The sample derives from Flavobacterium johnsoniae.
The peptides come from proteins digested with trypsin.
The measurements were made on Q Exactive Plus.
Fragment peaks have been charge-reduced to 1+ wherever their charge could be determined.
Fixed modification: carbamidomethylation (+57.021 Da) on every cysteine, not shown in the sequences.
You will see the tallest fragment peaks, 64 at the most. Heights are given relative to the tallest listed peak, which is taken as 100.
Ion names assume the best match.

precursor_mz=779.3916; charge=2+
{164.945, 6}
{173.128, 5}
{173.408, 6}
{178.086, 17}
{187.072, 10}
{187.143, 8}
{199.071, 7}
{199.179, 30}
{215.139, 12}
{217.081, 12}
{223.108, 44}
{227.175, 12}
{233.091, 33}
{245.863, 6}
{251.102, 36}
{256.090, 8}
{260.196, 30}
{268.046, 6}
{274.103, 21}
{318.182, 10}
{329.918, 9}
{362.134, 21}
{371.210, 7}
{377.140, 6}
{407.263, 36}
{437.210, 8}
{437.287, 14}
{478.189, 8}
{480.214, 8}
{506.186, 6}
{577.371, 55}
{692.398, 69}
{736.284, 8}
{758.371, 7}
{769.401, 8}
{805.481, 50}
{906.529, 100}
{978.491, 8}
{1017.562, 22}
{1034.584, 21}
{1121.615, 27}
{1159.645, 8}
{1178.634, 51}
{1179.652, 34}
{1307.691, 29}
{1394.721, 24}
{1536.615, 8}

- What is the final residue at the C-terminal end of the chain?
  K, lysine.

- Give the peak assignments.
  260.20 [y_2]; 407.26 [y_3]; 577.37 [y_5]; 692.40 [y_6]; 805.48 [y_7]; 906.53 [y_8]; 1034.58 [y_9]; 1121.62 [y_10]; 1178.63 [y_11]; 1307.69 [y_12]; 1394.72 [y_13]; 251.10 [b_2]; 1017.56 [y_9-NH3]; 233.09 [b_2-H2O]; 362.13 [b_3-H2O]; 506.19 [b_5-H2O]; 736.28 [b_7-NH3]; 223.11 [a_2]; 187.07 [internal-EG]; 187.14 [internal-TL-CO]; 199.07 [internal-SE-H2O]; 215.14 [internal-TL]; 217.08 [internal-SE]; 256.09 [internal-SEG-H2O]; 274.10 [internal-SEG]; 318.18 [internal-GLF]

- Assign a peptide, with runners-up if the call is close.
  1) YSEGSQTLN[+0.9840]GLFIK	confident

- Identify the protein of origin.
  Dienelactone hydrolase (SAMN05444388_102189, A0A1M5IP00), residues 27 to 40.

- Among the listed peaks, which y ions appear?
  y2, y3, y5, y6, y7, y8, y9, y10, y11, y12 and y13.

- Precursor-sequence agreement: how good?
  The theoretical value, m/z 779.3934, yields a relative error of -2.3 ppm.